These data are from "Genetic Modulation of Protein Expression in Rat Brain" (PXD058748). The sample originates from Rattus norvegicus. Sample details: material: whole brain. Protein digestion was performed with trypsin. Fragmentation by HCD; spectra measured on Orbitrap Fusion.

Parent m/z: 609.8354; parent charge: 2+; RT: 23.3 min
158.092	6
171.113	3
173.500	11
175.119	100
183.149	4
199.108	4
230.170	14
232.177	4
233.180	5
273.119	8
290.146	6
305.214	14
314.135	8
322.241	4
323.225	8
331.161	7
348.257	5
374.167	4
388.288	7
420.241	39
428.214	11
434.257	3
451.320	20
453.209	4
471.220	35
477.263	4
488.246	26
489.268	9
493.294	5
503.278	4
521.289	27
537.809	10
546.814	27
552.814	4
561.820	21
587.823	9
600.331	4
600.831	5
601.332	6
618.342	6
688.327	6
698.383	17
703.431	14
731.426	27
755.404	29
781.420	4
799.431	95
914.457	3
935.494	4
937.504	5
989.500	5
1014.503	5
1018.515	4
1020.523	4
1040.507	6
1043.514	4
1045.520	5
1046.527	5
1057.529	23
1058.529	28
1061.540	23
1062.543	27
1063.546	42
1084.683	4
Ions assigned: y1 at 175.119; y7 at 799.431; b1 at 420.241; y4-NH3 at 471.220; b2 at 521.289; b4 at 731.426; y4 at 488.246; y6 at 698.383; intact tag at 305.214; a4 at 703.431; internal PTD at 314.135; y2-NH3 at 273.119; y1-NH3 at 158.092; y2 at 290.146; b3 at 618.342; y5 at 601.332; a2 at 493.294; precursor-H2O(2+) at 600.831; y3-NH3 at 374.167; y7-H2O at 781.420; b2-H2O at 503.278; b3-H2O at 600.331; internal TP at 199.108; internal TP-CO at 171.113
Top candidate: (tmtpro)-DTPIPTDR
How sure: 99%
Other contenders: none
PTMs: a TMTpro tag on the N-terminus
Formula: C46[13C]7H88N12[15N]2O18
Mass error: -1.2 ppm
Share of listed intensity explained: 52%
Cleavages seen: 6 of 7
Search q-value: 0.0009
Measured neutral mass: 1217.656 Da
Residues whose order the peaks leave open: P5-T6